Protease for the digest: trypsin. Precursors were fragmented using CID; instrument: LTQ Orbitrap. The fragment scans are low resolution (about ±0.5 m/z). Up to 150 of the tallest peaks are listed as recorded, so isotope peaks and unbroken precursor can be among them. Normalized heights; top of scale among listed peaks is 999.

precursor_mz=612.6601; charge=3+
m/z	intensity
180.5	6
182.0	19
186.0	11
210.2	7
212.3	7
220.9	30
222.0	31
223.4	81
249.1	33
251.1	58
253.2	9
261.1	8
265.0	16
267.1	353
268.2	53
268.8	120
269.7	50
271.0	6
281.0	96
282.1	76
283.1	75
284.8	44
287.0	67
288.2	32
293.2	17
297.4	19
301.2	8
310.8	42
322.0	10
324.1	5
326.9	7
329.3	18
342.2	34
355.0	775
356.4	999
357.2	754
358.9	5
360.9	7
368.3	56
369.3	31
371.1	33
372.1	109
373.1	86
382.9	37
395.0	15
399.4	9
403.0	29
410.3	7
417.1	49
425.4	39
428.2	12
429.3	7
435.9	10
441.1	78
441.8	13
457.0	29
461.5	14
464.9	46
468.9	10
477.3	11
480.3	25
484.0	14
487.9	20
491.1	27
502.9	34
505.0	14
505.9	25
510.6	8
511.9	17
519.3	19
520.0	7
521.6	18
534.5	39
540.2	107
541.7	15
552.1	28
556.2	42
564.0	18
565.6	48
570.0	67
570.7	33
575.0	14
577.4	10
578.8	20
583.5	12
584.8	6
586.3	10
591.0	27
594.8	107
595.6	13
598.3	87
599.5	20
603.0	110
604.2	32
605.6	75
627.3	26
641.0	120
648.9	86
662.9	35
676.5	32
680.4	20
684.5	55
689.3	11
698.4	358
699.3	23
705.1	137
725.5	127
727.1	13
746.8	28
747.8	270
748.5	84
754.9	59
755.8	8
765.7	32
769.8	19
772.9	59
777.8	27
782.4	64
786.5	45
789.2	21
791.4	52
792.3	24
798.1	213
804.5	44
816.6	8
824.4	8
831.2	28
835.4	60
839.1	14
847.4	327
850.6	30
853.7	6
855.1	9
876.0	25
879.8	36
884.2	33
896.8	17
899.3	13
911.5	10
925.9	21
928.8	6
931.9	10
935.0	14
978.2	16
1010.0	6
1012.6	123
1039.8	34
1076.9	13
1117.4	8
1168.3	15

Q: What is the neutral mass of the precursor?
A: 1834.958 Da, which is the difference m/z − 1.00728 multiplied by 3.

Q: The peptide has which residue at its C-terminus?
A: Histidine [H].

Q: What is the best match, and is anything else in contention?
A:
1. AAVDAGAAAADKVGQVVSVH, probability 99%

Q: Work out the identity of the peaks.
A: 342.2 [y3], 540.2 [y5], 725.5 [y7], 534.5 [y10(2+)], 570.0 [y11(2+)], 641.0 [y13(2+)], 676.5 [y14(2+)], 705.1 [y15(2+)], 798.1 [y17(2+)], 847.4 [y18(2+)], 627.3 [b8], 1012.6 [b12], 648.9 [b15(2+)], 747.8 [b17(2+)], 680.4 [b9-H2O], 698.4 [b9 or b16(2+)]

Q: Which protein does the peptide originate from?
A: Ethanolamine utilization microcompartment protein EutM (pduA_1, A0A1F2PGB8, Acetobacterium wieringae), residues 56 to 75.

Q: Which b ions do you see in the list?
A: b8, b12, b15 and b17.

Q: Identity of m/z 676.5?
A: The peak at m/z 676.5 is the ion y14(2+), which here means the last 14 residues (AAAADKVGQVVSVH), charge 2+.